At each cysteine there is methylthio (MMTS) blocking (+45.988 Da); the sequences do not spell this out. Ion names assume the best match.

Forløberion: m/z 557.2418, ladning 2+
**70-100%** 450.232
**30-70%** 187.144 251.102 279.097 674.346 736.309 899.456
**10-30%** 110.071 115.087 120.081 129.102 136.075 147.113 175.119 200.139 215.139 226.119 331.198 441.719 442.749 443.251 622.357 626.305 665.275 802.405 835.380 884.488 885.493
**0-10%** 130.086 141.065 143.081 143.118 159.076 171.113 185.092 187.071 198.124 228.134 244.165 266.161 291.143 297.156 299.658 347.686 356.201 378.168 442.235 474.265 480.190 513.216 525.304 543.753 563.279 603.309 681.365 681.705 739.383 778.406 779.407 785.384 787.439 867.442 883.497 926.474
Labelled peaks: 147.113 (y1), 331.198 (y3), 480.190 (y4), 665.275 (y7), 736.309 (y8), 835.380 (y9), 279.097 (b2), 378.168 (b3), 129.102 (y1-H2O), 130.086 (y1-NH3), 251.102 (a2), 228.134 (VAG internal), 136.075 (immonium Y)
Best candidate: DYVAGGACPSK (99%)
Formula: C46H72N12O16S2 | Calculated mass: 1112.4631 Da | Error: +5.4 ppm | Intensity explained: 27% | Bonds covered: 6 of 10

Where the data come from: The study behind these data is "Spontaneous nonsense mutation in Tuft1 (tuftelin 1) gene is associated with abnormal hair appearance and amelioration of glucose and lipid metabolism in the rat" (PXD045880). The sample originates from Rattus norvegicus. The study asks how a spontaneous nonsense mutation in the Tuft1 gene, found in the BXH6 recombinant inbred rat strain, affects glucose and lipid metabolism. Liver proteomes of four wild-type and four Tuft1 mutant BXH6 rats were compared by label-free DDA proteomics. The protein sample was treated with trypsin for digestion. These are HCD spectra acquired on Orbitrap Exploris 480.